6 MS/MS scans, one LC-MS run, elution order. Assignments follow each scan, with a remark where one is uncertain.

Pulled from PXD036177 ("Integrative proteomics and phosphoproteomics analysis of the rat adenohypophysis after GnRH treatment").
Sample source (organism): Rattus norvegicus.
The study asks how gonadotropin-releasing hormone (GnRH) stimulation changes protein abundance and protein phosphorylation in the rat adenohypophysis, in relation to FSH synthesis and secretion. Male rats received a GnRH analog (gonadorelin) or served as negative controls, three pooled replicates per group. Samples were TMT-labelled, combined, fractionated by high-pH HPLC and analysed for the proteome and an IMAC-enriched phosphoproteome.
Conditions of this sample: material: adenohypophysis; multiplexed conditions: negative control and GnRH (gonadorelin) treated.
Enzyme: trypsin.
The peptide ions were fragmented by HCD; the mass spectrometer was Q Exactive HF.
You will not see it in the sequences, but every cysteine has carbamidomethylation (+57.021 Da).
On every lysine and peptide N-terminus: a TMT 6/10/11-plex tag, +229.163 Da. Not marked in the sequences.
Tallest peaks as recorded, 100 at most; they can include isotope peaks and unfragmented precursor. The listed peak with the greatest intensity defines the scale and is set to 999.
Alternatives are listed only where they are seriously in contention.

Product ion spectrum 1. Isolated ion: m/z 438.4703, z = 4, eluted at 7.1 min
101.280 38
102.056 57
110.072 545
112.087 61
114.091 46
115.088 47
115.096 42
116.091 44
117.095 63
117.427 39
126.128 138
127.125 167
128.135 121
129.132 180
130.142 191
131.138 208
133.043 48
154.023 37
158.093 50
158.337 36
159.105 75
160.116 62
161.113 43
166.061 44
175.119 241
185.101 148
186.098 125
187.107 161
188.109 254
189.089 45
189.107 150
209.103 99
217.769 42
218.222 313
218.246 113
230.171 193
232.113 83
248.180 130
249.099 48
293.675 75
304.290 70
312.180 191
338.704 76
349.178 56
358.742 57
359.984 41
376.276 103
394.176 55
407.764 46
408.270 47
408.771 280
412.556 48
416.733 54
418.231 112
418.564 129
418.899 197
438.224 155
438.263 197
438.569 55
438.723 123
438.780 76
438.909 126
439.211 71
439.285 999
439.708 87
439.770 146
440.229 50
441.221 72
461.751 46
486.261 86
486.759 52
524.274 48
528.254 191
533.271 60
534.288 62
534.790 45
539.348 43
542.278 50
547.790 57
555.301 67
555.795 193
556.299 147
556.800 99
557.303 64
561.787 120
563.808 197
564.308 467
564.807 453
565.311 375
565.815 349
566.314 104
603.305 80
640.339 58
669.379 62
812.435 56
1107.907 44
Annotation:
y1+	175.119
y2+	312.180
y3+	441.221
y4+	528.254
b7++	533.271
b8++	561.787
y1-NH3+	158.093
b7-H2O++	524.274
b9-H2O++	603.305
imm(E)	102.056
imm(H)	110.072
imm(R-NH3)	112.087
tag ion	230.171
reporter	126.128
reporter	127.125
reporter	128.135
reporter	129.132
reporter	130.142
reporter	131.138
Top candidate: RPWHDGSGTSEHR
P(correct): 70%
Measured neutral mass: 1749.852 Da

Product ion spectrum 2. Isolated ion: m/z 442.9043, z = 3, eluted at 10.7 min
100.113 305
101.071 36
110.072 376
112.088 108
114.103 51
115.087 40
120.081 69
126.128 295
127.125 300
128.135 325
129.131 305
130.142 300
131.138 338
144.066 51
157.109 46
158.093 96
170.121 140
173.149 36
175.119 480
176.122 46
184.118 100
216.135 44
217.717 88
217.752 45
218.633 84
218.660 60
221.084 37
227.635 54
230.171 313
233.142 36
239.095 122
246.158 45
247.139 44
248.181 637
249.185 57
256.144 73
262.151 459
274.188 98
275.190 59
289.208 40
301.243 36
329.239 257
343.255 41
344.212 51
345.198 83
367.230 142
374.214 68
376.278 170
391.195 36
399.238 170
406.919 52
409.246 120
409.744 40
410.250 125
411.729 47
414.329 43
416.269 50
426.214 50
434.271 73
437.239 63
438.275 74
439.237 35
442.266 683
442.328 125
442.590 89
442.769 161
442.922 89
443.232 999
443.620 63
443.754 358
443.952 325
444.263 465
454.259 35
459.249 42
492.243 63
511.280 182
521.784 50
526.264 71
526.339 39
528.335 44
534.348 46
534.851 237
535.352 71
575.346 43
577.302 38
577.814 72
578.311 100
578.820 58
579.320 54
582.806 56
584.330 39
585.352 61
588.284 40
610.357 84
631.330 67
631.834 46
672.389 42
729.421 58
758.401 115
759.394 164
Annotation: no assignments
Top candidate: no confident match
Measured neutral mass: 1325.691 Da

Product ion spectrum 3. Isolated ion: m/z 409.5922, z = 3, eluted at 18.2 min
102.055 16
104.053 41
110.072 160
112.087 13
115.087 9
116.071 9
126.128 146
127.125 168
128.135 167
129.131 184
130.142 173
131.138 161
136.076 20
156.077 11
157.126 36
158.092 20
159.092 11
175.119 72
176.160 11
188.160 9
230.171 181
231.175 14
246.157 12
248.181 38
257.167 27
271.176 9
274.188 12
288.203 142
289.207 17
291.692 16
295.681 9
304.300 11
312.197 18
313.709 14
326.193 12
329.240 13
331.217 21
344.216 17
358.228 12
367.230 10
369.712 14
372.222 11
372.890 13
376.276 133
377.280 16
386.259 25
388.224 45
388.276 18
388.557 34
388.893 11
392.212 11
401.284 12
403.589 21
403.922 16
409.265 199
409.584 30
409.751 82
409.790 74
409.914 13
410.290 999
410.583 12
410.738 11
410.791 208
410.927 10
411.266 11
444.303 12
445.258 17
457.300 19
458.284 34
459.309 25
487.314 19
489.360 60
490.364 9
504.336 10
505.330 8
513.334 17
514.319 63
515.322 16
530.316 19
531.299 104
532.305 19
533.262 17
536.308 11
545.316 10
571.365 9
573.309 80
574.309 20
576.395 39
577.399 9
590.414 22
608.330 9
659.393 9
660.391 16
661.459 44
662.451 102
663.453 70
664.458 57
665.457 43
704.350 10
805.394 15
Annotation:
y1+	376.276
y2+	489.360
y3+	576.395
b1+	344.216
b2+	457.300
b3+	514.319
b4++	326.193
b5++	369.712
precursor-H2O+++	403.589
imm(H)	110.072
tag ion	230.171
reporter	126.128
reporter	127.125
reporter	128.135
reporter	129.131
reporter	130.142
reporter	131.138
tag ion isotope	231.175
y1+ isotope	377.280
precursor-H2O+++ isotope	403.922
y2+ isotope	490.364
b3+ isotope	515.322
y3+ isotope	577.399
Top candidate: NIGHSIK
P(correct): 80%
Measured neutral mass: 1225.755 Da

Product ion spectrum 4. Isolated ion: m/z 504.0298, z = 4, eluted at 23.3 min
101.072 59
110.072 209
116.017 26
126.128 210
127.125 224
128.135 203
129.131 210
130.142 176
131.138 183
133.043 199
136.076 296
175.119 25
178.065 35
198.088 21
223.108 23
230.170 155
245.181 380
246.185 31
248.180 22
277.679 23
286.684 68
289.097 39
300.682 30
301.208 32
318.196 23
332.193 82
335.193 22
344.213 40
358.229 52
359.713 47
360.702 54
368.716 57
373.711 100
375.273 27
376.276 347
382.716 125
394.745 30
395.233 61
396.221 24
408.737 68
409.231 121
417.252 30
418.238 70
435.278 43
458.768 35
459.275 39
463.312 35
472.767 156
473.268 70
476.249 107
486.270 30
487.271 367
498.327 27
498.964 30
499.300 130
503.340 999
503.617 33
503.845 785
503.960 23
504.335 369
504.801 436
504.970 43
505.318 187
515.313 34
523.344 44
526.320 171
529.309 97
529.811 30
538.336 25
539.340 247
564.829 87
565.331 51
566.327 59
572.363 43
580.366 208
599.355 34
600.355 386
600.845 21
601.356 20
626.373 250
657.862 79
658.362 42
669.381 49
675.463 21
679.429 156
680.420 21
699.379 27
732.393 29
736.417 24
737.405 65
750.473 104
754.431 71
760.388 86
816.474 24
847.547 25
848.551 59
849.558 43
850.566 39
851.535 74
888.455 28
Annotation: no assignments
Top candidate: unknown
Measured neutral mass: 2012.090 Da

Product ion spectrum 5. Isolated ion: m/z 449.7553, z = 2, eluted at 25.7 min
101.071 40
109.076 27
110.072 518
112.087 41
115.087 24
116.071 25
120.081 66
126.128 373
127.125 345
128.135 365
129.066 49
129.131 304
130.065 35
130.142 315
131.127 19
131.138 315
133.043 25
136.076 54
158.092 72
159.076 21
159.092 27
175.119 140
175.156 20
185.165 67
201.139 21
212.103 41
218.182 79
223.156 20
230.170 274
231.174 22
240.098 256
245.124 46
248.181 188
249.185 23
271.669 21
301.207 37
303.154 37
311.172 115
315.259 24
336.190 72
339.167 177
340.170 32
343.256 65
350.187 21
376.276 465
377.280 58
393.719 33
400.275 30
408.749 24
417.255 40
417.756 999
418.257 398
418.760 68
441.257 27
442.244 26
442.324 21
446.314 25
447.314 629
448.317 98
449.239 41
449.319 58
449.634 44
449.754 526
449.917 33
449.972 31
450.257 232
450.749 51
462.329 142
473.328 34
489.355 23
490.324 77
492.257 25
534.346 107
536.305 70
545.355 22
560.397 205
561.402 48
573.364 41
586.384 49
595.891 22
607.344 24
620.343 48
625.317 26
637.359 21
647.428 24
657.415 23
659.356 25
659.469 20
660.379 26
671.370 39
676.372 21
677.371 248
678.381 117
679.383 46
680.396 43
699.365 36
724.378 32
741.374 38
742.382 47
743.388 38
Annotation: no assignments
Top candidate: none found
Measured neutral mass: 897.496 Da

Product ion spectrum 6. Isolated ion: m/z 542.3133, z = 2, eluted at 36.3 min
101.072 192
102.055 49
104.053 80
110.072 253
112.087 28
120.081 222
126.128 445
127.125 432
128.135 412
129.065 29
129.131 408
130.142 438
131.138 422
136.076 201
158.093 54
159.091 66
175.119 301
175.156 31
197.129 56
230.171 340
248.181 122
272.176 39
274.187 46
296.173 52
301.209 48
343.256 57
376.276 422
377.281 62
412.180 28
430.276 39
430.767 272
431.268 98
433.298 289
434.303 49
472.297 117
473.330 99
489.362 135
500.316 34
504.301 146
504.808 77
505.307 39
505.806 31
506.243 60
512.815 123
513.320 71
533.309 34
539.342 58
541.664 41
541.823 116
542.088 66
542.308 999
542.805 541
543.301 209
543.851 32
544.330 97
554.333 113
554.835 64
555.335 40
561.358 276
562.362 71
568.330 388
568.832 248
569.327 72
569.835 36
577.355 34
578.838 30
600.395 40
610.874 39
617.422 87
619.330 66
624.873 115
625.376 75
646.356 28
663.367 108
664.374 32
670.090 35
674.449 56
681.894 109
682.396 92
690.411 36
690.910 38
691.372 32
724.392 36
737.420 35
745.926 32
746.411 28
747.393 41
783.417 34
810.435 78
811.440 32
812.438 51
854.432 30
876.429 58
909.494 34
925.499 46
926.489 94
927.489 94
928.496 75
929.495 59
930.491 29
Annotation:
y1+	175.119
y2+	274.187
y6+	783.417
b1+	301.209
b4+	663.367
b5+	810.435
b6+	909.494
y1-NH3+	158.093
precursor-H2O++	533.309
precursor++	542.308
imm(Q)	101.072
imm(R-NH3)	112.087
imm(F)	120.081
tag ion	230.171
reporter	126.128
reporter	127.125
reporter	128.135
reporter	129.131
reporter	130.142
reporter	131.138
precursor++ isotope	542.805
b4+ isotope	664.374
b5+ isotope	811.440
Top candidate: AFSQFVR
P(correct): 55%
Measured neutral mass: 1082.612 Da